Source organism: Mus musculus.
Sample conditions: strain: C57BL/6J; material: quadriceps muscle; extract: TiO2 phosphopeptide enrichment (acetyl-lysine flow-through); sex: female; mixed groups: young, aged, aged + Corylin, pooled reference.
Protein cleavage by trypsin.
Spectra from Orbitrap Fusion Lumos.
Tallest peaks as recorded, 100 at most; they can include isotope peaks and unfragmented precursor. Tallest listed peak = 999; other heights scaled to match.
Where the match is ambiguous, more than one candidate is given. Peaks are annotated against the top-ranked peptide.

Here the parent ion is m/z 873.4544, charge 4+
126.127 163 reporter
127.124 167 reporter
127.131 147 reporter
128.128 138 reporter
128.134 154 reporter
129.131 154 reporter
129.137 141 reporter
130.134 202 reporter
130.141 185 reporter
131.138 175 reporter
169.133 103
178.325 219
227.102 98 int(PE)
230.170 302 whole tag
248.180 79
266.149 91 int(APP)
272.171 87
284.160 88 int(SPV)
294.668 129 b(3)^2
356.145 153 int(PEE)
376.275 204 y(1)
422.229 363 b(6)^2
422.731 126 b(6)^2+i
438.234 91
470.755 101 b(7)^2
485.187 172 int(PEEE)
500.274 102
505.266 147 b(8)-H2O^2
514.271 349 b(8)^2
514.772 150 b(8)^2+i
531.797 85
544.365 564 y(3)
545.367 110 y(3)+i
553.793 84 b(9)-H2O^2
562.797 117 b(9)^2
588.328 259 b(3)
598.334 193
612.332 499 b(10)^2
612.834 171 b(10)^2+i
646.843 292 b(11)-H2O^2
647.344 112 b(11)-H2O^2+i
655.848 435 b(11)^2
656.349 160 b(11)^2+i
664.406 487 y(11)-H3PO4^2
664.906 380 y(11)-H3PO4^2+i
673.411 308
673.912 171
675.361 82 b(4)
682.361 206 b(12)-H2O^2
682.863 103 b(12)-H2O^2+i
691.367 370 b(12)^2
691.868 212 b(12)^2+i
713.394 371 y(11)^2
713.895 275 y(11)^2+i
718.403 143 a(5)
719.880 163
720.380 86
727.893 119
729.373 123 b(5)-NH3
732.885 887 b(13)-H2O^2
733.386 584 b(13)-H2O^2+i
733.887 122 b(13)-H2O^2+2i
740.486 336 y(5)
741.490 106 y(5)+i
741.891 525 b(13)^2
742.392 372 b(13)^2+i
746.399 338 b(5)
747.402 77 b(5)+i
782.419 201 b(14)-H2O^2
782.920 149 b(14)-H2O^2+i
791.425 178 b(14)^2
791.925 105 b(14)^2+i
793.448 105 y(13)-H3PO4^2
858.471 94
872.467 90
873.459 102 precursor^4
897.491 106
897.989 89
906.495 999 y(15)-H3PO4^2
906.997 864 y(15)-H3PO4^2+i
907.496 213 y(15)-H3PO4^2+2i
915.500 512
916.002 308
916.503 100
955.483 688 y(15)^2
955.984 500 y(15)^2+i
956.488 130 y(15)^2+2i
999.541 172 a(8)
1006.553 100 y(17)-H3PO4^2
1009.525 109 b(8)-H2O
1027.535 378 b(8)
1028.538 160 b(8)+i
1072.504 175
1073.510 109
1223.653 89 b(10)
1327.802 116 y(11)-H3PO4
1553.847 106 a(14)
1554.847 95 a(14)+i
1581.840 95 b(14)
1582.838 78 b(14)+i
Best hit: [TMT6plex]-RSDSAPPSPVSATVPEEEPPAPRS[Phospho]PVPAK[TMT6plex]
P(correct): 99%
Modified residues: a TMT 6/10/11-plex tag on the N-terminus, phosphorylation on S24 and a TMT 6/10/11-plex tag on K29 | Precursor mass error: -0.7 ppm | Intensity explained: 85% | Bonds covered: 16 of 28 | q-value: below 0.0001 | Protein: Junctophilin-2 (Jph2, Q9ET78) | Residues: 590-618 | Residues whose order the peaks leave open: R1-D3, P15-E18, P19-S24, P25-V26, P27-A28